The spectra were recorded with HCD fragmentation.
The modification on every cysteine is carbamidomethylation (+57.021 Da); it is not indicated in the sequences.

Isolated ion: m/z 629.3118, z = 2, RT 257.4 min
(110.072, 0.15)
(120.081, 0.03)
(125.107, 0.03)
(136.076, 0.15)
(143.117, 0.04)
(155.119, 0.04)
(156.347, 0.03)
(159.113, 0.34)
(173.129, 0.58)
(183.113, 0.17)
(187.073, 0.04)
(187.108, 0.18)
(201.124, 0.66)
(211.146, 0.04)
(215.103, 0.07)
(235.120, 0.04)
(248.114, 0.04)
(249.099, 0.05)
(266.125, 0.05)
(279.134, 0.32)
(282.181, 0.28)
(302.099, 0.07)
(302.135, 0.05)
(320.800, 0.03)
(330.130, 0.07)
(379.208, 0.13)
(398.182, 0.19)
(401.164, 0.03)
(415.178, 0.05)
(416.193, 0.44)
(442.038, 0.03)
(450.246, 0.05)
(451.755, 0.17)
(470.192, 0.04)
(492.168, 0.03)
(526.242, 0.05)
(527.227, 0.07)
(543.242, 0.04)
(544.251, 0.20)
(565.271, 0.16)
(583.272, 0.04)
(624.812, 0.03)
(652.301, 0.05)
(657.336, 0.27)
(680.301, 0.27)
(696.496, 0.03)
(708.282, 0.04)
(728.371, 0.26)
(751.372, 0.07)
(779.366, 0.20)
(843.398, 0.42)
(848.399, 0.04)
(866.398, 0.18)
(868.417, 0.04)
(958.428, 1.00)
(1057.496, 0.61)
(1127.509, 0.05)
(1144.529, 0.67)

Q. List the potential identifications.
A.
1. ISVDDALQHPY (confidence 0.99)

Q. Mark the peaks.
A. H immonium 110.07, Y immonium 136.08, internal-SV-CO 159.11, a(2) 173.13, b(2)-H2O 183.11, internal-DA 187.07, internal-SV 187.11, b(2) 201.12, internal-VD 215.10, internal-HP 235.12, internal-QH 266.13, y(2) 279.13, b(3)-H2O 282.18, internal-DDA 302.10, internal-SVD 302.14, internal-VDD 330.13, internal-LQH 379.21, y(3)-H2O 398.18, internal-VDDA 401.16, y(3) 416.19, internal-ALQH 450.25, y(4)-H2O 526.24, y(4)-NH3 527.23, y(4) 544.25, b(6)-H2O 583.27, y(5) 657.34, y(6) 728.37, y(7) 843.40, y(8) 958.43, y(9) 1057.50, y(10)-NH3 1127.51, y(10) 1144.53

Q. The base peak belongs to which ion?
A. The peak at m/z 958.428 is the ion y(8), which here means the last 8 residues (DDALQHPY), charge 1+.

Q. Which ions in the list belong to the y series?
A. y2, y3, y4, y5, y6, y7, y8, y9 and y10.

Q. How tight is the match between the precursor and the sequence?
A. Taking 629.3091 as the calculated m/z, the error equals +4.2 ppm.